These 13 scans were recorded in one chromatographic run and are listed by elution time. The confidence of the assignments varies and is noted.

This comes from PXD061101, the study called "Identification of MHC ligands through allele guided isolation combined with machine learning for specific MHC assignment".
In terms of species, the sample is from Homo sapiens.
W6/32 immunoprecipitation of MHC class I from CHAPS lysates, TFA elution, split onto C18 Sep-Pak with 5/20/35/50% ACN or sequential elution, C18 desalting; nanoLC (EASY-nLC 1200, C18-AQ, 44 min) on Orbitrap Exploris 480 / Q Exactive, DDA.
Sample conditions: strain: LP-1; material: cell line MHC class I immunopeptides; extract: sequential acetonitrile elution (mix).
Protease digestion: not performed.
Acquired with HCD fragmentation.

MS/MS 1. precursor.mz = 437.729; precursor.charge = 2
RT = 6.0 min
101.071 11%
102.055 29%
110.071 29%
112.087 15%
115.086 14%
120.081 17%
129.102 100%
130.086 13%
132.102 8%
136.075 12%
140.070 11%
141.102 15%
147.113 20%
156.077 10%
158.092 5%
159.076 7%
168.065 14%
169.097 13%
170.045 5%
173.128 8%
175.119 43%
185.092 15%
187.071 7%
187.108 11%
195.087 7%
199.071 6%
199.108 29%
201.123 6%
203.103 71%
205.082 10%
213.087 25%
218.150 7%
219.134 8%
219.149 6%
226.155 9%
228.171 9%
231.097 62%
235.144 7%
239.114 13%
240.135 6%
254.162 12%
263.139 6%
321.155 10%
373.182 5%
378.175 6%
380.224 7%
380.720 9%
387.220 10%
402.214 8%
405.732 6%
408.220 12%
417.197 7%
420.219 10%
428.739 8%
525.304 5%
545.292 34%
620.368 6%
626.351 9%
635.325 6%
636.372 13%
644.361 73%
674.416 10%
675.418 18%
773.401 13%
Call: no peptide assigned

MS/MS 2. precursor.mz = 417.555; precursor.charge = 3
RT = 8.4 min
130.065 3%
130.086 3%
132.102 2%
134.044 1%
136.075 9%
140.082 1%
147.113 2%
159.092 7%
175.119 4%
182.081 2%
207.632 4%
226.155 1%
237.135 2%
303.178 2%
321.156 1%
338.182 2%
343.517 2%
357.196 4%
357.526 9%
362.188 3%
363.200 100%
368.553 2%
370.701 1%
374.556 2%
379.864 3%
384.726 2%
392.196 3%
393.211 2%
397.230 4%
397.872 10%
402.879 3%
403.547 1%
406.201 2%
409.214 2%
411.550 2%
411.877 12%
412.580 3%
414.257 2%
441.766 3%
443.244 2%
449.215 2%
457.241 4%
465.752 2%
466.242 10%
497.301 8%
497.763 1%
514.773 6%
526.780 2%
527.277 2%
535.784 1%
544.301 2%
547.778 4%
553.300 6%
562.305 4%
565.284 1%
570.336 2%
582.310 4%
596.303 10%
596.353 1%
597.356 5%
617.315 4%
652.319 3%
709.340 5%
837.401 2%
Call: RTRQGWQRY
Est. probability: 0.99
Formula: C54H83N21O14
Protein match: Activator of 90 kDa heat shock protein ATPase homolog 1 (AHSA1, O95433)
Order taken from the database: T2-R3
Fragment matches: {"Y immonium": 136.075, "W immonium": 159.092, "y1": 182.081, "b3++": 207.632, "y2-NH3": 321.156, "y2": 338.182, "b6++": 393.211, "b3-NH3": 397.230, "precursor-H2O+++": 411.550, "precursor-NH3+++": 411.877, "b3": 414.257, "y3-NH3": 449.215, "b7++": 457.241, "y3": 466.242, "b8-NH3++": 526.780, "b8-NH3++ M+1": 527.277, "y8++": 547.778, "b5-NH3": 582.310, "y4": 652.319, "y5": 709.340, "y6": 837.401}

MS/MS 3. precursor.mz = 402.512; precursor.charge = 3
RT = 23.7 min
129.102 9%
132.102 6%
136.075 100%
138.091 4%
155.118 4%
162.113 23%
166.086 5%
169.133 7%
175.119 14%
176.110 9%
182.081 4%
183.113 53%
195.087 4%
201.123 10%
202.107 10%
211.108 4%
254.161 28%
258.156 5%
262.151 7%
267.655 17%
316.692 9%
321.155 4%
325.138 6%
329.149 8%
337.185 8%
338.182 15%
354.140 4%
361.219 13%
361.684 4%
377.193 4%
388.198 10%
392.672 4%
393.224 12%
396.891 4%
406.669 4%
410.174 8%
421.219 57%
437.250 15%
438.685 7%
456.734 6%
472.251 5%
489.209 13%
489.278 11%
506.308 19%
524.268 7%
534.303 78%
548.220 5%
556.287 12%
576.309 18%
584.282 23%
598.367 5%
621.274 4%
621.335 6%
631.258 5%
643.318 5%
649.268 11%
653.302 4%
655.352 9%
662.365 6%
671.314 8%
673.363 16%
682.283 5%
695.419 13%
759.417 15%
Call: EVTGHTDHYF
Est. probability: 0.98
Formula: C54H72N14O18
Protein match: Cadherin EGF LAG seven-pass G-type receptor 3 (CELSR3, Q9NYQ7)
Order taken from the database: E1-V2, T6-H8
Fragment matches: {"Y immonium": 136.075, "y1": 166.086, "a2": 201.123, "b2-H2O": 211.108, "y2": 329.149, "y6++": 410.174, "y7++": 438.685, "y8++": 489.209, "y5": 682.283}

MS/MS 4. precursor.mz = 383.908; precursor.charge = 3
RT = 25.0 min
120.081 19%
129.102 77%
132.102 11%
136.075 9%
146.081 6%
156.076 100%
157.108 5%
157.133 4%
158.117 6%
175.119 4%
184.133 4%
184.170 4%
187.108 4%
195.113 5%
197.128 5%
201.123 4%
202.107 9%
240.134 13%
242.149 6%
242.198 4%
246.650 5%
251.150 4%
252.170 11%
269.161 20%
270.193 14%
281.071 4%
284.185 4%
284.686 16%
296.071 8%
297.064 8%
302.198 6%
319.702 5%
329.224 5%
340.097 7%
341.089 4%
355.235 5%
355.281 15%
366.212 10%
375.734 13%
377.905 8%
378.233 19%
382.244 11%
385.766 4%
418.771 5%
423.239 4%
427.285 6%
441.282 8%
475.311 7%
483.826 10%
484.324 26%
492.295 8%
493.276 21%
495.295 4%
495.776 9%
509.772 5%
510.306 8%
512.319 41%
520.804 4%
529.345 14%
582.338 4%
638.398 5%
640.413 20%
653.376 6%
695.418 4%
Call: RLLEKQLLH
Est. probability: 0.99
Formula: C52H92N16O13
Protein match: Gem-associated protein 4 (GEMIN4, P57678)
Order taken from the database: R1-L2, L3-E4
Fragment matches: {"y1": 156.076, "internal QL": 242.149, "a2": 242.198, "y2-H2O": 251.150, "y2": 269.161, "b2": 270.193, "y5++": 319.702, "internal QLL": 355.235, "a3": 355.281, "b6-H2O++": 375.734, "precursor-H2O+++": 377.905, "precursor-NH3+++": 378.233, "y3": 382.244, "b7++": 441.282, "a4": 484.324, "y4-H2O": 492.295, "y4-NH3": 493.276, "b4-NH3": 495.295, "y4": 510.306, "b4": 512.319, "y5": 638.398, "b5": 640.413}

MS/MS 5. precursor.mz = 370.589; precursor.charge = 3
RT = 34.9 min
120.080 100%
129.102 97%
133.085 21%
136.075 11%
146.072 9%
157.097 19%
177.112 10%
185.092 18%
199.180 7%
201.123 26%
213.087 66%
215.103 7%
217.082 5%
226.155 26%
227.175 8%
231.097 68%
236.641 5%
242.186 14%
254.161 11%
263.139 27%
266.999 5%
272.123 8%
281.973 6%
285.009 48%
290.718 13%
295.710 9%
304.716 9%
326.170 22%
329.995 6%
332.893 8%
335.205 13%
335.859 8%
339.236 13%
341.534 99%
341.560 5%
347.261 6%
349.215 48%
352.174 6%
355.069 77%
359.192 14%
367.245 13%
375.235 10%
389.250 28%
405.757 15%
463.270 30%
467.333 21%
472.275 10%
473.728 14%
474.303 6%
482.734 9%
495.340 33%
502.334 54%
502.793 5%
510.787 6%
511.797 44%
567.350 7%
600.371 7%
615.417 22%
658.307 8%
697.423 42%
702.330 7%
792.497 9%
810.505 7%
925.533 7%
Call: RPIKILTRL
Est. probability: 0.90
Formula: C51H96N16O11
Protein match: Ribonuclease P protein subunit p30 (RPP30, P78346)
Order taken from the database: R1-P2, T7-L9
Fragment matches: {"b2": 254.161, "b5-H2O++": 295.710, "b5++": 304.716, "b3": 367.245, "y3": 389.250, "b4": 495.340, "y4": 502.334, "y5": 615.417}

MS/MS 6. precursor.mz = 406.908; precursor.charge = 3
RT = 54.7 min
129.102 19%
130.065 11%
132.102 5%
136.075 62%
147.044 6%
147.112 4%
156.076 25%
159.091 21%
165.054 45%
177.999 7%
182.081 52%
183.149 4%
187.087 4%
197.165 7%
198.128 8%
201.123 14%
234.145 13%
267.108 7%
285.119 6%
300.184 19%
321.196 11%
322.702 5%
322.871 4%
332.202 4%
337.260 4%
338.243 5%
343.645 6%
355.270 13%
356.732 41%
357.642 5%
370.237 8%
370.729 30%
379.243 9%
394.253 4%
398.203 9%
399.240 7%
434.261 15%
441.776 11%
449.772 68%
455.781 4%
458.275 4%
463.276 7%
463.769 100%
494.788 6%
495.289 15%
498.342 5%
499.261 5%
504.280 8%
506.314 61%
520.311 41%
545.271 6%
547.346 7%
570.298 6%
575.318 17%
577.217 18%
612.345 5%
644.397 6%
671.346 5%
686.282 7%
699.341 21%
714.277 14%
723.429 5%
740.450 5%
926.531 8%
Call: KLFDAPLSISK
Est. probability: 0.90
Formula: C57H95N13O16
Order taken from the database: K1-D4, S8-I9
Fragment matches: {"y1-H2O": 129.102, "y1": 147.112, "y2": 234.145, "y6++": 322.702, "y4": 434.261, "b4": 504.280, "y5": 547.346, "b5": 575.318, "y6": 644.397}

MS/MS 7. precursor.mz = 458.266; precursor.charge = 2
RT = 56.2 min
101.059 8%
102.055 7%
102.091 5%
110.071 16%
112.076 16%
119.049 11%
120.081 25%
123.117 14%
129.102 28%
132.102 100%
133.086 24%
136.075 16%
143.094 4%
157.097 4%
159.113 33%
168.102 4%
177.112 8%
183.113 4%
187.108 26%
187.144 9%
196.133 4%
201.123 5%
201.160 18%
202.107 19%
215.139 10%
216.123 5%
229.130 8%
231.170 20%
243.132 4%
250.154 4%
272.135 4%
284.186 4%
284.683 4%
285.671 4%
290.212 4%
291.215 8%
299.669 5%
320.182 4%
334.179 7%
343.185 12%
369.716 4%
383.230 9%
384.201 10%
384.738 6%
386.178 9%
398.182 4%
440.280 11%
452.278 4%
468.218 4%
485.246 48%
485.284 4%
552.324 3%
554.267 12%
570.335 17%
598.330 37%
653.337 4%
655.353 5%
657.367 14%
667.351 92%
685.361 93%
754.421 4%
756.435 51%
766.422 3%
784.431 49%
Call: unassigned

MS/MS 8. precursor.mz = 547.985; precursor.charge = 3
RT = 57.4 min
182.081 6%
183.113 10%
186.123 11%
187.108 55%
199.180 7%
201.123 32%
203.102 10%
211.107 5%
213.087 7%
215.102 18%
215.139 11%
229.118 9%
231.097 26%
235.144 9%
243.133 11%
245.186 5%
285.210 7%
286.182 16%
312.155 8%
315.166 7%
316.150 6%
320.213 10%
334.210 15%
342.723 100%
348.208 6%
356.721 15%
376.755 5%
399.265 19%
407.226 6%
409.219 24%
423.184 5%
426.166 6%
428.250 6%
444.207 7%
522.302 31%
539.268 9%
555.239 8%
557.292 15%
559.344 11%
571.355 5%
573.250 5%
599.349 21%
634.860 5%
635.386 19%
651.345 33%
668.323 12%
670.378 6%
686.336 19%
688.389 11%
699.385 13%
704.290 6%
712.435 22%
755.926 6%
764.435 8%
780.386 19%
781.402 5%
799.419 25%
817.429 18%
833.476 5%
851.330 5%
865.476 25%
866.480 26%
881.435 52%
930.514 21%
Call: DKKNIILEEGKEIL
Est. probability: 0.99
Formula: C73H128N18O24
Protein match: Cofilin-1 (CFL1, P23528)
Order taken from the database: D1-I5, G10-K11
Fragment matches: {"y2": 245.186, "internal EGK": 315.166, "b6-NH3++": 348.208, "b6++": 356.721, "y7++": 409.219, "internal GKEI": 428.250, "internal EEGK": 444.207, "y9++": 522.302, "y5": 559.344, "a5": 571.355, "b5": 599.349, "b11++": 634.860, "y6-H2O": 670.378, "y6": 688.389, "b12++": 699.385, "b6": 712.435, "b13++": 755.926, "y7-H2O": 799.419, "y7": 817.429, "y8": 930.514}

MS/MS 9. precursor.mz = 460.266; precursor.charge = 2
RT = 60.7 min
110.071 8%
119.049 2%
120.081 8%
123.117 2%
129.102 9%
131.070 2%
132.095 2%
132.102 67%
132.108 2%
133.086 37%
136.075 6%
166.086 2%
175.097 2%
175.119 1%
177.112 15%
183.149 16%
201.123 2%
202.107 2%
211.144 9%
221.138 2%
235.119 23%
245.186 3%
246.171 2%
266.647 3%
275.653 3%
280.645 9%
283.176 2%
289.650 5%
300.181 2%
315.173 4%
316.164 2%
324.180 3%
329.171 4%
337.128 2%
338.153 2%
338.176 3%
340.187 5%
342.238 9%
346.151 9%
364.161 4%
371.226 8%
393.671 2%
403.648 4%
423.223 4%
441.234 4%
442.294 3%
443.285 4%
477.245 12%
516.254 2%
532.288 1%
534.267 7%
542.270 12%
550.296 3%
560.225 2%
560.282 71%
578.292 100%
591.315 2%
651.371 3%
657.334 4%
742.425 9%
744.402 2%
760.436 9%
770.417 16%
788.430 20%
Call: HPELTPLL
Est. probability: 0.99
Formula: C43H70N10O12
Protein match: Interleukin-32 (IL32, P24001)
Order taken from the database: H1-P2
Fragment matches: {"H immonium": 110.071, "y1": 132.102, "internal PL-CO": 183.149, "internal PL": 211.144, "b2": 235.119, "y2": 245.186, "b5-H2O++": 280.645, "b5++": 289.650, "b6-H2O++": 329.171, "b6++": 338.176, "internal PEL": 340.187, "y3": 342.238, "b3-H2O": 346.151, "b3": 364.161, "internal PELT": 441.234, "y4": 443.285, "b4": 477.245, "a5": 550.296, "b5-H2O": 560.282, "b5": 578.292, "internal PELTPL": 651.371, "b6-H2O": 657.334, "a7": 760.436, "b7-H2O": 770.417, "b7": 788.430}

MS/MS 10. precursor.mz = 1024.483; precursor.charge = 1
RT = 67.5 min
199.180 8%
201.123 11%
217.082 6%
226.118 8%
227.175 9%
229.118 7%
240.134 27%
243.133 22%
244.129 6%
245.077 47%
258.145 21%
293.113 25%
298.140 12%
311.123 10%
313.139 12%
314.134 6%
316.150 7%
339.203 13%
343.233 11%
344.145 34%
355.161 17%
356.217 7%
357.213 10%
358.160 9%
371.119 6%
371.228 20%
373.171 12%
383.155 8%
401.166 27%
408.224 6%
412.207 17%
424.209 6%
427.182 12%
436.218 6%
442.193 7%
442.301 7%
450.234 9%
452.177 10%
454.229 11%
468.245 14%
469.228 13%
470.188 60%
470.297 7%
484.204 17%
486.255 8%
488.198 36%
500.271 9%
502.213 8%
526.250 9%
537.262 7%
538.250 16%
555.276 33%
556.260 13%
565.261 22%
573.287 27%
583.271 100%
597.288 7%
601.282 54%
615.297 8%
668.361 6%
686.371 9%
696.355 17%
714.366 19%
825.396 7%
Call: DEVGSLIEY
Est. probability: 0.99
Formula: C45H69N9O18
Protein match: Integrin alpha-6 (ITGA6, P23229)
Order taken from the database: D1-E2, E8-Y9
Fragment matches: {"internal LI-CO": 199.180, "internal SL": 201.123, "a2": 217.082, "internal VGS-H2O": 226.118, "internal LI": 227.175, "internal EV": 229.118, "internal GSL-H2O": 240.134, "internal IE": 243.133, "internal VGS": 244.129, "b2": 245.077, "internal GSL": 258.145, "y2-H2O": 293.113, "y2": 311.123, "a3": 316.150, "b3": 344.145, "internal LIE": 356.217, "internal VGSL": 357.213, "internal GSLI": 371.228, "a4": 373.171, "b4-H2O": 383.155, "b4": 401.166, "y3": 424.209, "b5-H2O": 470.188, "b5": 488.198, "a6": 573.287, "b6-H2O": 583.271, "b6": 601.282, "a7": 686.371, "b7-H2O": 696.355, "b7": 714.366, "b8-H2O": 825.396}

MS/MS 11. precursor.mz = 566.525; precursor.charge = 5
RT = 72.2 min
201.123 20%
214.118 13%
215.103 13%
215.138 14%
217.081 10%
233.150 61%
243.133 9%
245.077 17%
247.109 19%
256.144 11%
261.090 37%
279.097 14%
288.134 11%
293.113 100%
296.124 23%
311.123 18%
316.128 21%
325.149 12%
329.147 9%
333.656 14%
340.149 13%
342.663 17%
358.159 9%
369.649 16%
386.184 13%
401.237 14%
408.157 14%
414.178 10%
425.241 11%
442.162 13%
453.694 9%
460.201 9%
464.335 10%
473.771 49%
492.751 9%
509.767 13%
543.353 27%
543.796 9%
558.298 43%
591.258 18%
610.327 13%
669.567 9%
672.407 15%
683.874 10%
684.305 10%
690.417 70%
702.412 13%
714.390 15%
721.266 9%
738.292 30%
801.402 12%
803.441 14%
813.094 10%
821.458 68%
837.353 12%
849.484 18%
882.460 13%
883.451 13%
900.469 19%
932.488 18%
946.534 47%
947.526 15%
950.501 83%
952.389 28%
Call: unassigned

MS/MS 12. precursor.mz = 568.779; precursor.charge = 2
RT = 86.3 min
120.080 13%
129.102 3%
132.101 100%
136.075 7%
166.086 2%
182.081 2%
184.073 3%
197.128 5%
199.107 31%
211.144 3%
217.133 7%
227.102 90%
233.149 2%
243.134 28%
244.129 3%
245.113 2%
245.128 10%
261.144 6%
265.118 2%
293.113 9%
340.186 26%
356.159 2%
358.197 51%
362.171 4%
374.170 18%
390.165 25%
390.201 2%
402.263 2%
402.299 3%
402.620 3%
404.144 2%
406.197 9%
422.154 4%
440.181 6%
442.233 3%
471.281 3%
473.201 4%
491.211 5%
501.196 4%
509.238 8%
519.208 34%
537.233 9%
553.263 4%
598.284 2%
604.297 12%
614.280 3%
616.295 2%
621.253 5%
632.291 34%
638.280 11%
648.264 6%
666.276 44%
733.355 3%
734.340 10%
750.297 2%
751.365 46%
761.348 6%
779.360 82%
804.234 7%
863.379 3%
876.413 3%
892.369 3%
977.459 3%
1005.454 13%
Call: FPEYELPEL
Est. probability: 0.99
Formula: C55H77N9O17
Protein match: snRNA-activating protein complex subunit 3 (SNAPC3, Q92966)
Order taken from the database: F1-P2
Fragment matches: {"F immonium": 120.080, "y1": 132.101, "Y immonium": 136.075, "internal PE-CO": 199.107, "internal LP": 211.144, "a2": 217.133, "internal PE": 227.102, "y2-H2O": 243.134, "b2": 245.128, "y2": 261.144, "internal EY-CO": 265.118, "internal EY": 293.113, "y3-H2O": 340.186, "b3-H2O": 356.159, "y3": 358.197, "b3": 374.170, "internal PEY": 390.165, "internal EYE-H2O": 404.144, "internal YEL": 406.197, "internal EYE": 422.154, "y4": 471.281, "a4": 509.238, "internal PEYE": 519.208, "b4": 537.233, "internal PEYEL": 632.291, "a5": 638.280, "b5-H2O": 648.264, "b5": 666.276, "a6": 751.365, "b6-H2O": 761.348, "b6": 779.360, "b7": 876.413, "a8": 977.459, "b8": 1005.454}

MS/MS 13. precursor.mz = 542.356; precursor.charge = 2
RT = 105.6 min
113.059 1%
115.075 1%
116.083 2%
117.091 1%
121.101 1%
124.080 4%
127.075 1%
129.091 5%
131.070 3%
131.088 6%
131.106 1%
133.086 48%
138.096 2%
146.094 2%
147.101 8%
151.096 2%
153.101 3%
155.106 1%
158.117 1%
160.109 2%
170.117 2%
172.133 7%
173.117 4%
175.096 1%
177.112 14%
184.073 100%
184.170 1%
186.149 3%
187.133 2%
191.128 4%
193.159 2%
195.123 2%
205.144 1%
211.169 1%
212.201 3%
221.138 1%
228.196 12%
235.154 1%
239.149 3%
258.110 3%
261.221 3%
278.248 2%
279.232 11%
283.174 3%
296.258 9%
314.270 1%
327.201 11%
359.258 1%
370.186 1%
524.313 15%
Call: no reliable match